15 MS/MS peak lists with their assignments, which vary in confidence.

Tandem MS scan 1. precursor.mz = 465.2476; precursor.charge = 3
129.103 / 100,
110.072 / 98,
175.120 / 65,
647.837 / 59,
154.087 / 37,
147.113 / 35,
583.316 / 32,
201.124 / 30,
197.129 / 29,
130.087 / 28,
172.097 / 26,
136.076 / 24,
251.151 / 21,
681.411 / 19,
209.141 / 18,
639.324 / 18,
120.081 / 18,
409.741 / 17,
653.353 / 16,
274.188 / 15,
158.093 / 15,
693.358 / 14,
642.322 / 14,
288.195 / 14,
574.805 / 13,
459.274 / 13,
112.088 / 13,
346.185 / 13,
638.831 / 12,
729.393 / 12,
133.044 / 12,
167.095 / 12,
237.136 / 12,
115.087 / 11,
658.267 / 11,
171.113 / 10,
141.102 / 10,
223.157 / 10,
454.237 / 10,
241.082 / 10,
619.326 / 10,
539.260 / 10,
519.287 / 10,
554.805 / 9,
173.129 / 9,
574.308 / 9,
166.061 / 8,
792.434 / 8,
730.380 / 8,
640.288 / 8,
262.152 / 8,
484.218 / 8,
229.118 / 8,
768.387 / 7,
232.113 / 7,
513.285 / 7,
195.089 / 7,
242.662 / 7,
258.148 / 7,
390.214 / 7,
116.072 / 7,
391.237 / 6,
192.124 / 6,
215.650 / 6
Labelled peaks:
y1 +R	175.120
y3 +NG	346.185
y4 +I	459.274
y5 +H[Carbamidomethyl]	653.353
y6 +D	768.387
y8^2 +IR	519.287
y9^2 +Q	583.316
y10^2 +E	647.837
b2 +VE	229.118
y1-NH3	158.093
y7-NH3^2	454.237
y9-H2O^2	574.308
y9-NH3^2	574.805
y10-H2O^2	638.831
y10-NH3^2	639.324
a2	201.124
imm. H	110.072
imm. R-NH3	112.088
Proposed sequence: VEQIRDH[Carbamidomethyl]INGR
Posterior probability: 85%

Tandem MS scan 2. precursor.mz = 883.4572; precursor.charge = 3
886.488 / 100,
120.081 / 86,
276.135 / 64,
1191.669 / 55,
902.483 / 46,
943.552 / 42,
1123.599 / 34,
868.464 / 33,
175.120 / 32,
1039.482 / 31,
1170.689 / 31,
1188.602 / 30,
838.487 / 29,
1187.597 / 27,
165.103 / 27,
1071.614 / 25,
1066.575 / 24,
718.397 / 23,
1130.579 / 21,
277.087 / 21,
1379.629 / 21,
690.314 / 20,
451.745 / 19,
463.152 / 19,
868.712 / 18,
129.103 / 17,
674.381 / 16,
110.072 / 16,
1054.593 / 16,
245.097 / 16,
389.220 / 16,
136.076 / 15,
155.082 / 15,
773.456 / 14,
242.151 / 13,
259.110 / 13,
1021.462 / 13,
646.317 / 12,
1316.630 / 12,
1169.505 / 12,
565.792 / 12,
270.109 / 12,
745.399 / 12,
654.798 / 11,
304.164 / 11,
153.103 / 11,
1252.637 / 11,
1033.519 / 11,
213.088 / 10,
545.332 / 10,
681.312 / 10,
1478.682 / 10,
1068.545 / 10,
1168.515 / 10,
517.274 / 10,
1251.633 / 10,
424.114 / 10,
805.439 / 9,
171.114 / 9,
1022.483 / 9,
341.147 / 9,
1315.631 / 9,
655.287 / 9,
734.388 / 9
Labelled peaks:
y4	545.332
y5 +E	674.381
y6 +V	773.456
y8 +GL	943.552
y9 +Q	1071.614
y10 +V	1170.689
y15^2	805.439
b6^2	304.164
b12	1039.482
b15^2 +PDG	654.798
b16 +A	1379.629
b16^2	690.314
b17 +V	1478.682
b24^2	1130.579
b26^2 +LE	1251.633
y1-H2O	129.103
y9-NH3	1054.593
y17-H2O^2	868.464
b12-H2O	1021.462
b16-H2O^2	681.312
int PDG	270.109
int PDGA	341.147
imm. H	110.072
Proposed sequence: ALHEGVGSGSGSPDGAVVQGLVEK[Formyl]LEK
Posterior probability: 35%

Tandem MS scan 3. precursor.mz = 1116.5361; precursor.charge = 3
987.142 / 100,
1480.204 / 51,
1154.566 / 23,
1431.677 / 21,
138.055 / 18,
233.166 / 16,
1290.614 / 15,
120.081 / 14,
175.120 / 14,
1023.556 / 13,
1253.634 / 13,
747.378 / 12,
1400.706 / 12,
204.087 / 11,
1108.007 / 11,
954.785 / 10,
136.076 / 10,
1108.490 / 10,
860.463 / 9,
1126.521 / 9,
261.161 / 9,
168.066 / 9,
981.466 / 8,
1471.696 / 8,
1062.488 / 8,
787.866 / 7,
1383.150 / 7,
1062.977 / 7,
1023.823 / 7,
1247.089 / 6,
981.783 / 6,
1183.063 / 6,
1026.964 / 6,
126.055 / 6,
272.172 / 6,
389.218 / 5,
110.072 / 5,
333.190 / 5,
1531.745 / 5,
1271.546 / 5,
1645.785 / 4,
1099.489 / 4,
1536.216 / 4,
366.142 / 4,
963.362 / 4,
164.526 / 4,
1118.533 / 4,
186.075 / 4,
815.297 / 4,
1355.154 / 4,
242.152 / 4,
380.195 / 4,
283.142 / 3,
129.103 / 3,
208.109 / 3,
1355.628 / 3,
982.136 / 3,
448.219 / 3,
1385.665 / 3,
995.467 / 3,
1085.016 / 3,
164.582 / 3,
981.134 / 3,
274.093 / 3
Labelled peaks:
y1 +R	175.120
y11	1271.546
y13^2 +FR	787.866
y17^2	1026.964
y18^2 +A	1062.488
y19^2 +Q	1126.521
y20^2 +L	1183.063
y21^2 +Q	1247.089
y22^2 +S	1290.614
y24^2 +GQ	1383.150
y25^2 +P	1431.677
y26^2 +P	1480.204
y26^3	987.142
b2 +FL	261.161
b3 +Q	389.218
y26-NH3^2	1471.696
a2	233.166
int PGQ	283.142
int QPPG	380.195
imm. F	120.081
imm. Y	136.076
Proposed sequence: FLQPPGQSQLQASYVEFRPSQGC[Carbamidomethyl]SPGYYR
Posterior probability: 90%

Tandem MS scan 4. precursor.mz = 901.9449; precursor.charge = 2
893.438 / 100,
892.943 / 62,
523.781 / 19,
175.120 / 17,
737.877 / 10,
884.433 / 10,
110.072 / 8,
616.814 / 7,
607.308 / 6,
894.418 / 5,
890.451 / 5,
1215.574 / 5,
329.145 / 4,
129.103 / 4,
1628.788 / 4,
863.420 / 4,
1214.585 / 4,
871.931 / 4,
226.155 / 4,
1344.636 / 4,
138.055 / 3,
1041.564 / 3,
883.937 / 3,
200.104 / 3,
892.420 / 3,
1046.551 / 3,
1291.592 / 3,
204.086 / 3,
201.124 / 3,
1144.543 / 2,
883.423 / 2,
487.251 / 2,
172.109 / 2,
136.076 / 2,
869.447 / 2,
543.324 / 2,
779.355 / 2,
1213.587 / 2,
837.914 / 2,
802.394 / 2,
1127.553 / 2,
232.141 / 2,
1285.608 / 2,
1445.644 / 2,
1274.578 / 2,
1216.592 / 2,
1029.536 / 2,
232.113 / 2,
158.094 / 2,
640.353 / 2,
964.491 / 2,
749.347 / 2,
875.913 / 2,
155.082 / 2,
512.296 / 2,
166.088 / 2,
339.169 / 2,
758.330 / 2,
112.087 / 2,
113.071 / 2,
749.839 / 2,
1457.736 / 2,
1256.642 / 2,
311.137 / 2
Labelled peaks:
y1 +R	175.120
y4 +HSL	512.296
y5 +Q	640.353
y7 +SY	890.451
y8 +R	1046.551
y8^2	523.781
y10^2 +AD	616.814
y12^2 +IE	737.877
y13^2 +E	802.394
y14^2 +A	837.914
b2 +QA	200.104
b3 +E	329.145
b11	1291.592
b14 +HSL	1628.788
y1-NH3	158.094
y8-NH3	1029.536
y9-NH3	1144.543
y11-NH3	1344.636
b3-H2O	311.137
b11-NH3	1274.578
b13-H2O^2	749.347
b13-NH3^2	749.839
a2	172.109
parent-H2O^2	892.943
parent-NH3^2	893.438
int SL	201.124
imm. H	110.072
imm. R-NH3	112.087
imm. Y	136.076
Proposed sequence: QAEIEADRSYQHSLR
Posterior probability: 99%

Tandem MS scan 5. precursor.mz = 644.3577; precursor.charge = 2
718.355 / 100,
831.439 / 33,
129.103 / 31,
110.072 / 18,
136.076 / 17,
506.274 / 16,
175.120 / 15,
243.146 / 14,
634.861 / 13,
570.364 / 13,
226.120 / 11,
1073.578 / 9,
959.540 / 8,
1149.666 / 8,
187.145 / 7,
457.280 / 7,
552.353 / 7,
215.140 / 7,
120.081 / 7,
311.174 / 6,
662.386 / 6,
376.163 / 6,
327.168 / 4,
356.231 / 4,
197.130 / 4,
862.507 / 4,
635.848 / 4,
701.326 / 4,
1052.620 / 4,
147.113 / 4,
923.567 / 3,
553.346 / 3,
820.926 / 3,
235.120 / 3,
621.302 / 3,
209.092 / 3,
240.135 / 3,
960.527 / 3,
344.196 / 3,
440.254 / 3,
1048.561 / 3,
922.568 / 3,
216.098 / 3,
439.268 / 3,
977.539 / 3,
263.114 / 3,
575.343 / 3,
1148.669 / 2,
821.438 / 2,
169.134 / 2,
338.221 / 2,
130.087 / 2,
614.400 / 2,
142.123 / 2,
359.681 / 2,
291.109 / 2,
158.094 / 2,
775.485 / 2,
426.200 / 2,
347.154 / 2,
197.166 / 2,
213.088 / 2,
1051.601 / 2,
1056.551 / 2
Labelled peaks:
y1 +R	175.120
y3 +LW[Dioxidation]	506.274
y4 +D	621.302
y5 +P	718.355
y5^2	359.681
y6 +L	831.439
y7 +K	959.540
y8 +N	1073.578
b2 +LT	215.140
b4 +NK	457.280
b5 +L	570.364
y1-NH3	158.094
y2-NH3	376.163
y5-NH3	701.326
y8-NH3	1056.551
b2-H2O	197.130
b3-H2O	311.174
b4-H2O	439.268
b4-NH3	440.254
b5-H2O	552.353
a2	187.145
parent-NH3^2	635.848
int PD	213.088
int TN	216.098
int NK	243.146
int TNK	344.196
int NKL	356.231
Proposed sequence: LTNKLPDLW[Dioxidation]R
Posterior probability: 90%

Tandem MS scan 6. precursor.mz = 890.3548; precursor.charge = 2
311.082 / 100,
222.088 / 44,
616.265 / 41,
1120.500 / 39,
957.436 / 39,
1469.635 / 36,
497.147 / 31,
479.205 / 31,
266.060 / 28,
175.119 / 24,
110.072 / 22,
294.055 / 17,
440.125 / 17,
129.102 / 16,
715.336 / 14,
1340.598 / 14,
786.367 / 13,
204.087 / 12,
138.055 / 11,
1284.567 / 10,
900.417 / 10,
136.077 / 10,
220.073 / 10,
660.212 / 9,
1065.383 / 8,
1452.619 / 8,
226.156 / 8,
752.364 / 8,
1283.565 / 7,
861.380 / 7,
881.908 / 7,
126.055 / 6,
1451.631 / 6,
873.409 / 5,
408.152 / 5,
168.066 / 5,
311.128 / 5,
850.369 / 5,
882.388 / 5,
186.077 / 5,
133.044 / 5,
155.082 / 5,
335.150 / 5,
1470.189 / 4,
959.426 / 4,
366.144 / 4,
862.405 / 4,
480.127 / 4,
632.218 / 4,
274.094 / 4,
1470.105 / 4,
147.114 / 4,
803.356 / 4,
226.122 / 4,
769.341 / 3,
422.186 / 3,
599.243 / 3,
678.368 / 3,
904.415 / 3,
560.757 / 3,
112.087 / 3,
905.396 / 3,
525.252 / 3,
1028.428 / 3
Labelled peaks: -
Proposed sequence: no peptide assigned

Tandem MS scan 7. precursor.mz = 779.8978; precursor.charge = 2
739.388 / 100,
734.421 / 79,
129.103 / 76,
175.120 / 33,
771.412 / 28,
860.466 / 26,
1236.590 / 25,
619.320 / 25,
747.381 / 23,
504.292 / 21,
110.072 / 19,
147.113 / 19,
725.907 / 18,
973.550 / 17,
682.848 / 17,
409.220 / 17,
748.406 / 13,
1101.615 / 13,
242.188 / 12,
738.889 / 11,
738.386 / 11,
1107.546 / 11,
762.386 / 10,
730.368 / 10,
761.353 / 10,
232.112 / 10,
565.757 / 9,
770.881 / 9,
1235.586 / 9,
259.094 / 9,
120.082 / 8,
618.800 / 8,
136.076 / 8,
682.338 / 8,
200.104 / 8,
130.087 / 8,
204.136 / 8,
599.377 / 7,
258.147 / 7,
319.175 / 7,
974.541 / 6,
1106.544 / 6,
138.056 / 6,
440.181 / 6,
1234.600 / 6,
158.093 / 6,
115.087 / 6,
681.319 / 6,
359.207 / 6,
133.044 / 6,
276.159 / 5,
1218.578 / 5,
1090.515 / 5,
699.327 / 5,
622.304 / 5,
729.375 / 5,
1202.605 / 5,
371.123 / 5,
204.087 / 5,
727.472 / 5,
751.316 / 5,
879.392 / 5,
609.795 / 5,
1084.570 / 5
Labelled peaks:
y1 +R	175.120
y3 +SG	319.175
y5 +GK	504.292
y6 +N[Deamidated]	619.320
y7 +Q	747.381
y8 +L	860.466
y9 +L	973.550
y10 +Q	1101.615
b2 +EE	259.094
y1-NH3	158.093
y7-H2O	729.375
b4-H2O	440.181
b6-H2O	681.319
Proposed sequence: EEAQQLLQN[Deamidated]GKSGR
Posterior probability: 99%

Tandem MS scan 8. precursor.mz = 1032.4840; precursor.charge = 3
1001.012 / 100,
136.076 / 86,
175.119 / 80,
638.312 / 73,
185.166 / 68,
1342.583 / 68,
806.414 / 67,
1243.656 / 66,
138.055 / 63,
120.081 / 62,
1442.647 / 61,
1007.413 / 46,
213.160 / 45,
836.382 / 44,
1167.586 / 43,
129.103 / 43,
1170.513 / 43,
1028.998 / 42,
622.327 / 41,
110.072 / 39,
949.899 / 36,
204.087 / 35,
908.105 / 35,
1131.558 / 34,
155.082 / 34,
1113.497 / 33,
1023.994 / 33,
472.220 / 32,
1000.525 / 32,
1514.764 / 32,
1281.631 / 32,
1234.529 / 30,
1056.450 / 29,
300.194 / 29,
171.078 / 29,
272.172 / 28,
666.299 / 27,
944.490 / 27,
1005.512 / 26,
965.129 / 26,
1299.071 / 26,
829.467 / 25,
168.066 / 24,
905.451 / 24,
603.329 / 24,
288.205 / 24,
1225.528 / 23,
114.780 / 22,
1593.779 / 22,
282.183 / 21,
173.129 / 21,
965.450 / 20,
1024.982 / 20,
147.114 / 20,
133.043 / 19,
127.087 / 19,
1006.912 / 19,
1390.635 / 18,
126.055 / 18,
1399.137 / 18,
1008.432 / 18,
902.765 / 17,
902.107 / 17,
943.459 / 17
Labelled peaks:
y1 +R	175.119
y6	638.312
y18^2	1006.912
y19^2 +V	1056.450
b2 +LV	213.160
b3 +S	300.194
y22-NH3^2	1225.528
b3-H2O	282.183
b16-NH3^2	905.451
a2	185.166
imm. F	120.081
imm. C(cam)	133.043
Proposed sequence: LVSLSEQNLVDC[Carbamidomethyl]SRPQGNQGC[Carbamidomethyl]N[Deamidated]GGFMAR
Posterior probability: 45%

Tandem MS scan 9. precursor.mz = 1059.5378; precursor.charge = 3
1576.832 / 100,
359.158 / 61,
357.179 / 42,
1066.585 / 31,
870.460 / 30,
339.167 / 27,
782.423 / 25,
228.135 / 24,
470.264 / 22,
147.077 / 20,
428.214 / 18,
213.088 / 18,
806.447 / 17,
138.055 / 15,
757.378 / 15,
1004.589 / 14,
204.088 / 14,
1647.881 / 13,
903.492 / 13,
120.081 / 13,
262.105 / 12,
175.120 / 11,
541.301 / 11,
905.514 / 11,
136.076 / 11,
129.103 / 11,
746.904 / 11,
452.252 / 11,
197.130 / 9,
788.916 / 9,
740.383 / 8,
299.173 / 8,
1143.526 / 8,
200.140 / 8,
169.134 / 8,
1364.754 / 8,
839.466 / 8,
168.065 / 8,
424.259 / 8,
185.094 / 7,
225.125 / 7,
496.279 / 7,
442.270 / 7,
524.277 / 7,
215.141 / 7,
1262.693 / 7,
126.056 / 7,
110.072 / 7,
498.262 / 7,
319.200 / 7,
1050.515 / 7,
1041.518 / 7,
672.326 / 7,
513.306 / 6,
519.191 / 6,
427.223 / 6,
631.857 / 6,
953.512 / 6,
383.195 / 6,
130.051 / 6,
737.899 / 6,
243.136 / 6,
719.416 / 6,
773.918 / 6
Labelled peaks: -
Proposed sequence: no peptide assigned

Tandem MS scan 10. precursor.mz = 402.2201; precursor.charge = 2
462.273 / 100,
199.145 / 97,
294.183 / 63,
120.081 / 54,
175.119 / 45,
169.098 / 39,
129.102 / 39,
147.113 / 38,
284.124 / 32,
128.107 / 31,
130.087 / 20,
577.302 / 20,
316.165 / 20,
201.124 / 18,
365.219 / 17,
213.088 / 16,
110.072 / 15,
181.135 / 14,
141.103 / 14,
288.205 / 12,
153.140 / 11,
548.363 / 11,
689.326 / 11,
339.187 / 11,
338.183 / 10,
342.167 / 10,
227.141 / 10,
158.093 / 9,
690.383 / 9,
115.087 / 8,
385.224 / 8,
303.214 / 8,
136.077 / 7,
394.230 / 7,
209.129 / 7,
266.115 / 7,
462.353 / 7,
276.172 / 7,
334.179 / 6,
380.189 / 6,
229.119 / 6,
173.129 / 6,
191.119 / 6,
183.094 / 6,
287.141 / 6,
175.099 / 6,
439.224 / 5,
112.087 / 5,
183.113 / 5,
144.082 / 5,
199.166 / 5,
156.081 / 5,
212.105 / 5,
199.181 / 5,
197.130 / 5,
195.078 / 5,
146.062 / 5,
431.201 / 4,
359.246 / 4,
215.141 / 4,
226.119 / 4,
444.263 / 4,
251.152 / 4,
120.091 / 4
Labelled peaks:
y1 +K	147.113
y2 +F	294.183
y3 +A	365.219
y4 +P	462.273
y5 +D	577.302
y6 +L	690.383
b2 +[Acetyl]-AL	227.141
b3 +D	342.167
b4 +P	439.224
y1-H2O	129.102
y1-NH3	130.087
y2-H2O	276.172
y4-H2O	444.263
b2-H2O	209.129
a2	199.145
int PA-CO	141.103
int PA	169.098
int LD-CO	201.124
int DP	213.088
int LD	229.119
int DPA	284.124
int PAF	316.165
imm. F	120.081
Proposed sequence: [Acetyl]-ALDPAFK
Posterior probability: 90%

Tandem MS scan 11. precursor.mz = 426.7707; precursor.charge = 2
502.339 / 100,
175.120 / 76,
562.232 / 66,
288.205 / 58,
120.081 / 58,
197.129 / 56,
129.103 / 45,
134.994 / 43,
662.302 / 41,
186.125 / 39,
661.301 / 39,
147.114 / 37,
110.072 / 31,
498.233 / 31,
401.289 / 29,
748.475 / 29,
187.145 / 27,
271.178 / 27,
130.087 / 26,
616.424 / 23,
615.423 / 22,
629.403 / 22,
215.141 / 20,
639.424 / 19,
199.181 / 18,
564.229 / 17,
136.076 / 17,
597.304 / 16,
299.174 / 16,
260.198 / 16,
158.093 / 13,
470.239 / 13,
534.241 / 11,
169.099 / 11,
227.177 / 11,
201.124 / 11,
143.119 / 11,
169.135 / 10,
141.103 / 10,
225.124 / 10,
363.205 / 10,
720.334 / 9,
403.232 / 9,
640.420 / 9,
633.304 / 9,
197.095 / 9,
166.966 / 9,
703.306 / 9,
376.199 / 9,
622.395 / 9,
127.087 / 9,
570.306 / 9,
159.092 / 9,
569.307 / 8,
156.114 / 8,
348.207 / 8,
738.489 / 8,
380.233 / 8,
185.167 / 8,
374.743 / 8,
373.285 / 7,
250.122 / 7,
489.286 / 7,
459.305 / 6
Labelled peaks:
y1 +K	147.114
y2 +L	260.198
y3 +L	373.285
y5 +H[Oxidation]I	639.424
y6 +V	738.489
y1-H2O	129.103
y1-NH3	130.087
y5-NH3	622.395
b2-NH3	197.095
a2	186.125
imm. H	110.072
Proposed sequence: NVH[Oxidation]ILLK
Posterior probability: 40%

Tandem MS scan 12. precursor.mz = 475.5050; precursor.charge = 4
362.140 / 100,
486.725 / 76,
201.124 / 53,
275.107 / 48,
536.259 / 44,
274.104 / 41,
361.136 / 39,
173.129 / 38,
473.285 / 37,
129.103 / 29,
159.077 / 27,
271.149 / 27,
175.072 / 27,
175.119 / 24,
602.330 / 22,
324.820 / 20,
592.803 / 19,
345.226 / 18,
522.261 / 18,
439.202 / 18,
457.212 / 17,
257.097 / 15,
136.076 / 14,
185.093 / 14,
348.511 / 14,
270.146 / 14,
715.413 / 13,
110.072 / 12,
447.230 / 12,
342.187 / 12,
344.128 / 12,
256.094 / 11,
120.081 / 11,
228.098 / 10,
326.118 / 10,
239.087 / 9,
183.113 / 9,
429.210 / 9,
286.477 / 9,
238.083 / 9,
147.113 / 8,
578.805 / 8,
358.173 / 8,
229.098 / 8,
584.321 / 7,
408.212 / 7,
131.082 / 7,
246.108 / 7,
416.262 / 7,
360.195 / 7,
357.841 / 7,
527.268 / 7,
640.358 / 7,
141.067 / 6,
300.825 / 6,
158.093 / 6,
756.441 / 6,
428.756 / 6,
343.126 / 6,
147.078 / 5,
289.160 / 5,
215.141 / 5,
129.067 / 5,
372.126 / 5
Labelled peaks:
y1 +R	175.119
y3 +GL	345.226
y4 +A	416.262
y5 +G	473.285
y6 +E	602.330
y7 +L	715.413
b3 +GGR	271.149
b4 +H	408.212
b8^2	429.210
b8^3	286.477
b9^2 +D	486.725
b9^3	324.820
b10^2 +V	536.259
b10^3	357.841
b11^2 +I	592.803
y1-NH3	158.093
y6-H2O	584.321
imm. H	110.072
b10^3 iso1	358.173
Proposed sequence: GGRHPSAH[Carbamidomethyl]DVILEGAGLR
Posterior probability: 65%

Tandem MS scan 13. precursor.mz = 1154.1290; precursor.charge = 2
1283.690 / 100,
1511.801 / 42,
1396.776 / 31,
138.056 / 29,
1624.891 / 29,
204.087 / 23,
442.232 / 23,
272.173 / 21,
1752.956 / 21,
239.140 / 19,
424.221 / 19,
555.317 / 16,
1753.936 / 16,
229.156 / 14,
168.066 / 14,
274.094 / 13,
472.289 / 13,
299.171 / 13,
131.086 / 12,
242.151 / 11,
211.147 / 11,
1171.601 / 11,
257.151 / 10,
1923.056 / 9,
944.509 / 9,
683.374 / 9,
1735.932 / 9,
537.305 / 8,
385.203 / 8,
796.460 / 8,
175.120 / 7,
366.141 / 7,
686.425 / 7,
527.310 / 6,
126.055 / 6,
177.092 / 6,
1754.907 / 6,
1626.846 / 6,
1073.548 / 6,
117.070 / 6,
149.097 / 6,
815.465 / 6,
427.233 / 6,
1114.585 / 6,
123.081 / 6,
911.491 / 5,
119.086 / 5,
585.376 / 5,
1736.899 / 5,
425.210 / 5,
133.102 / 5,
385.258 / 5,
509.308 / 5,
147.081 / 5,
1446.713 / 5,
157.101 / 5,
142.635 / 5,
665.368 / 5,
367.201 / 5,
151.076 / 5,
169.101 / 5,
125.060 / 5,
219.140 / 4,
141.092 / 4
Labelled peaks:
y1 +R	175.120
y2 +P	272.173
y3 +L	385.258
y4 +S	472.289
y5 +L	585.376
y6 +T	686.425
y7 +E	815.465
y8 +E	944.509
y9 +E	1073.548
y11 +PL	1283.690
y12 +L	1396.776
y13 +D	1511.801
y14 +L	1624.891
y15 +Q	1752.956
y17 +GL	1923.056
b2 +[Acetyl]-TL	257.151
b4 +QG	442.232
b5 +L	555.317
b6 +Q	683.374
b7 +L	796.460
b8 +D	911.491
y15-NH3	1735.932
b2-H2O	239.140
b3-H2O	367.201
b4-H2O	424.221
b4-NH3	425.210
b5-H2O	537.305
b6-H2O	665.368
a2	229.156
int LP	211.147
int LQ	242.151
int LQG	299.171
int QGLQ	427.233
Proposed sequence: [Acetyl]-TLQGLQLDLPLEEETLSLPR
Posterior probability: 70%

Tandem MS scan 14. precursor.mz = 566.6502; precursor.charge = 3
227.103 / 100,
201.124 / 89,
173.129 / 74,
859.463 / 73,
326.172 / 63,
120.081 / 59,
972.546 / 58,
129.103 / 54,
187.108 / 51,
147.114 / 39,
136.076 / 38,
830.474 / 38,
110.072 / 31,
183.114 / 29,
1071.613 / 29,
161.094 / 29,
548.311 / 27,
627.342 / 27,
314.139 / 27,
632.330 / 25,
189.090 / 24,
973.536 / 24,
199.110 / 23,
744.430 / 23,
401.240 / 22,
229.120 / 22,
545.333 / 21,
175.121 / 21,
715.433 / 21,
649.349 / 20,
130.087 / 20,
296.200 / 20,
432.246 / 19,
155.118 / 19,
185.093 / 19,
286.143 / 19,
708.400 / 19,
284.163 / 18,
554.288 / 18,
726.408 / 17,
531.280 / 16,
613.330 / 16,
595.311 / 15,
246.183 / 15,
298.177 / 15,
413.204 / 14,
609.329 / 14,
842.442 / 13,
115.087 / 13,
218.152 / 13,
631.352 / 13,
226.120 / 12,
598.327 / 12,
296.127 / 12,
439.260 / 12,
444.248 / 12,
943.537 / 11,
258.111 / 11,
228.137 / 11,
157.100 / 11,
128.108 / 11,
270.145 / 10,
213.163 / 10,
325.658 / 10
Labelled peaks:
y1 +K	147.114
y5	548.311
y6 +T[Dehydrated]	631.352
y7 +L	744.430
y8 +D	859.463
y9 +L	972.546
y10 +V	1071.613
y12^2 +PE	649.349
b2 +LS	201.124
b4 +LS	401.240
b6 +PE	627.342
b7 +V	726.408
y1-H2O	129.103
y1-NH3	130.087
y4-NH3	444.248
y5-NH3	531.280
y6-H2O	613.330
y8-NH3	842.442
b2-H2O	183.114
b3-H2O	296.200
b6-H2O	609.329
b7-H2O	708.400
a2	173.129
int SP-CO	157.100
int SP	185.093
int PE-CO	199.110
int VL	213.163
int PE	227.103
int EV	229.120
int LT[Dehydrated]S	284.163
int SPE-H2O	296.127
int LSP	298.177
int SPE	314.139
int PEV	326.172
int SPEV	413.204
int PEVL	439.260
int PEVLD	554.288
Proposed sequence: LSLSPEVLDLT[Dehydrated]SNSLK
Posterior probability: 85%

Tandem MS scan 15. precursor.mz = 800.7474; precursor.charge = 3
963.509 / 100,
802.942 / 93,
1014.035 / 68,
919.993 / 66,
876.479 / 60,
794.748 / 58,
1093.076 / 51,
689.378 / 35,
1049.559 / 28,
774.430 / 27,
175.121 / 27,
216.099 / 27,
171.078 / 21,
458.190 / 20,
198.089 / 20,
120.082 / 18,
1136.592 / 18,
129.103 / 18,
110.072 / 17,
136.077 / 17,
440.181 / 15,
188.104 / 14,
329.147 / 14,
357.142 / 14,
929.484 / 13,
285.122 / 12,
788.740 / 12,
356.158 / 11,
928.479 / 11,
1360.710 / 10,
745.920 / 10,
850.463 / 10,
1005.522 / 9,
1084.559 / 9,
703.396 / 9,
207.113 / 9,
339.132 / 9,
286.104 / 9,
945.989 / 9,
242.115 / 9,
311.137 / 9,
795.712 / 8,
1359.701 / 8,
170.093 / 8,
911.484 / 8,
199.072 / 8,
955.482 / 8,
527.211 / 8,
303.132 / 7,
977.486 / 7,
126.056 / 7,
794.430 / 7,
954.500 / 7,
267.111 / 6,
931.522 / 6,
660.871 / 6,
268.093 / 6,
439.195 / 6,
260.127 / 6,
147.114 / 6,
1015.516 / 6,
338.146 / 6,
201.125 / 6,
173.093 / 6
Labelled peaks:
y1 +R	175.121
y7	703.396
y8 +F	850.463
y13^2	660.871
y14^2 +G	689.378
y15^2 +L	745.920
y16^2 +G	774.430
y17^2 +G	802.942
y18^2 +F	876.479
y19^2 +S	919.993
y20^2 +S	963.509
y21^2 +T	1014.035
y22^2 +A	1049.559
y23^2 +S	1093.076
y24^2 +S	1136.592
b2 +QS	216.099
b3 +S	303.132
y17-NH3^2	794.430
y19-NH3^2	911.484
y20-H2O^2	954.500
y21-NH3^2	1005.522
y23-NH3^2	1084.559
b2-H2O	198.089
b2-NH3	199.072
b3-H2O	285.122
b3-NH3	286.104
b4-H2O	356.158
b4-NH3	357.142
b5-NH3	458.190
a2	188.104
parent-H2O^3	794.748
int AT	173.093
int SAT-H2O	242.115
int SAT	260.127
imm. F	120.082
Proposed sequence: QSSATSSFGGLGGGSVR[Methyl]FGPGVAFR
Posterior probability: 80%

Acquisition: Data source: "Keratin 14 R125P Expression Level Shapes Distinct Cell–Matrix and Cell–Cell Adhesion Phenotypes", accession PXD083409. Source organism: Homo sapiens. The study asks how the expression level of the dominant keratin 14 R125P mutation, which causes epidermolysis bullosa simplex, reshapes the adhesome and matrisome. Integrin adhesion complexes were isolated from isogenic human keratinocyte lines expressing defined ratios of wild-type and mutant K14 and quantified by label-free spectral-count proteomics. Proteins were digested with trypsin. Spectra were acquired on Q Exactive HF.